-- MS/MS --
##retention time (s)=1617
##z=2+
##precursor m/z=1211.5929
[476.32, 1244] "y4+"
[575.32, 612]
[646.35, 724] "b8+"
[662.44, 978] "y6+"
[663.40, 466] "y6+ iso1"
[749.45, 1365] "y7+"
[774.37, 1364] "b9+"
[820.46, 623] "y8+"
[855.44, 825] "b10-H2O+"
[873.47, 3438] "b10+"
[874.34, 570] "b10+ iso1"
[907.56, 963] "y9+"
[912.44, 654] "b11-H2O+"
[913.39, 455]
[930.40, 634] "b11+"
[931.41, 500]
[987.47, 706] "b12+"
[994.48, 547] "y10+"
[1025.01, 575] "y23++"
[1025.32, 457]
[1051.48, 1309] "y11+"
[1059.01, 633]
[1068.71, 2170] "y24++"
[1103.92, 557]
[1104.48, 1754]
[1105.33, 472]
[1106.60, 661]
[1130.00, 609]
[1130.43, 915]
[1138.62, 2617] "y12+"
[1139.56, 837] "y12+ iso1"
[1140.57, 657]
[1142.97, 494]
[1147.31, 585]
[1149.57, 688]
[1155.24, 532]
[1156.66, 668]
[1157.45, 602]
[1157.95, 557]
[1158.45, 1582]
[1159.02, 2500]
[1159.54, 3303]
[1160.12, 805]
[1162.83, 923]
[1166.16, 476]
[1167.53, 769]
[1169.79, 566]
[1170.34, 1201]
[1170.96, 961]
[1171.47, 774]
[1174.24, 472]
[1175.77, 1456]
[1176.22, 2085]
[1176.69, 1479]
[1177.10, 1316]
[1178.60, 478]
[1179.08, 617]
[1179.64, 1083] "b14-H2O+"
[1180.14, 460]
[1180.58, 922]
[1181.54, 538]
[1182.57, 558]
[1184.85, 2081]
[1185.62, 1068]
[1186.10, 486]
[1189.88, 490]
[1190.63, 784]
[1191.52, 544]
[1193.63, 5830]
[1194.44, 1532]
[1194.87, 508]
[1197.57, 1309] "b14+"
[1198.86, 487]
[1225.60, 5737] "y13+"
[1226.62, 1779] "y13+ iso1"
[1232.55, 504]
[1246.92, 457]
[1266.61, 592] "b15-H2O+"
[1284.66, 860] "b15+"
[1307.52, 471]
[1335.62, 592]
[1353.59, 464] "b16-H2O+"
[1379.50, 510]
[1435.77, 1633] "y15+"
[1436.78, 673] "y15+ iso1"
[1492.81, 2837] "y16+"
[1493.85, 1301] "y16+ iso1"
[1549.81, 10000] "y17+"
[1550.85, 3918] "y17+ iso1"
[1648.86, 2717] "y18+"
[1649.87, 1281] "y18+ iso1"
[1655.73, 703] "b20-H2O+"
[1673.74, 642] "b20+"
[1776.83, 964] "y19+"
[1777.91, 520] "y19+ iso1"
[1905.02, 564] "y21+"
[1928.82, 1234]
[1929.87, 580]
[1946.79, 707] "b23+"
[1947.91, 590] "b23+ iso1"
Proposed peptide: [+57.0215]-ASASGSGAQVGGPISSGSSASSVTVTR (prob. 0.55)

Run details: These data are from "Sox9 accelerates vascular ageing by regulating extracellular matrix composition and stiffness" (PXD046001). Sample from Homo sapiens. Conditions of this sample: strain: primary aortic vascular smooth muscle cells; material: decellularized extracellular matrix; genotype: control; treatment: EGFP control adenovirus; cell state: young (early passage). The sample was digested using trypsin. Analysis was carried out on Orbitrap Fusion Lumos. Fragments were measured at unit resolution, so match them within 0.5 m/z.